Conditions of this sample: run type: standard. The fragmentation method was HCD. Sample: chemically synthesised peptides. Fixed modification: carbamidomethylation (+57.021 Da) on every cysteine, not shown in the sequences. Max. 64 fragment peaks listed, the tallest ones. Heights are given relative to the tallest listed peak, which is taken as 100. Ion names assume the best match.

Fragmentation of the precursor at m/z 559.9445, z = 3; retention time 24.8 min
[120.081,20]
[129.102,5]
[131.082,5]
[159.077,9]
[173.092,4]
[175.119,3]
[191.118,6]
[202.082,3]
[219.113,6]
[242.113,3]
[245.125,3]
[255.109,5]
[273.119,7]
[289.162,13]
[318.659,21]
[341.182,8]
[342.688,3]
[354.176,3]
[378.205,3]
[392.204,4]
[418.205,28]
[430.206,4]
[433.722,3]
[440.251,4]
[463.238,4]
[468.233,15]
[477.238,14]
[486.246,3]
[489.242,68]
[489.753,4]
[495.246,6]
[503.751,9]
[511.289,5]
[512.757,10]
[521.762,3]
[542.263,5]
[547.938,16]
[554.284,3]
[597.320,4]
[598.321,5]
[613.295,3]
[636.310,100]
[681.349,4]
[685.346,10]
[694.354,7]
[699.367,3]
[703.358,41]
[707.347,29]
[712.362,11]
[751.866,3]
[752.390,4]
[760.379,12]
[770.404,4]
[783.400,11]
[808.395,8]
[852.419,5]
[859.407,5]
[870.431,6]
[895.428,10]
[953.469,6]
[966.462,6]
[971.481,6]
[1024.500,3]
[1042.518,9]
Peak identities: y5+ = 636.31, y4+ = 489.24, y13++ = 703.36, y6+ = 707.35, y3+ = 418.21, y5++ = 318.66, imm(F) = 120.08, b10-H2O++ = 477.24, y2+ = 289.16, y14++ = 760.38, b8+ = 783.40, b7+ = 712.36, b11-H2O++ = 512.76, y8+ = 895.43, b11+ = 1042.52, b2+ = 159.08, y7+ = 808.40, internal PDK = 341.18, b3+ = 273.12, b7-H2O+ = 694.35, y9+ = 966.46, internal AF-CO = 191.12, internal AF = 219.11, b10-H2O+ = 953.47, b10+ = 971.48, b9+ = 870.43, b3-H2O+ = 255.11, internal PDKVA = 511.29, a2+ = 131.08, internal PDKVAS = 598.32, b9-H2O+ = 852.42, internal PDKV = 440.25, internal TA = 173.09, y11++ = 597.32, b8++ = 392.20, b10++ = 486.25, internal SN = 202.08, y6++ = 354.18, b6+ = 613.30, b11++ = 521.76, b11-H2O+ = 1024.50, y4++ = 245.13, y14-NH3++ = 751.87, y1+ = 175.12
Interpretation: ASNPDKVASTAFAENR
Match probability: 99%
Other contenders: nothing close
PTMs: none | Elemental formula: C70H112N22O26 | Theoretical neutral mass: 1676.8118 Da | Intensity explained: 83% | Neutral mass: 1676.812 Da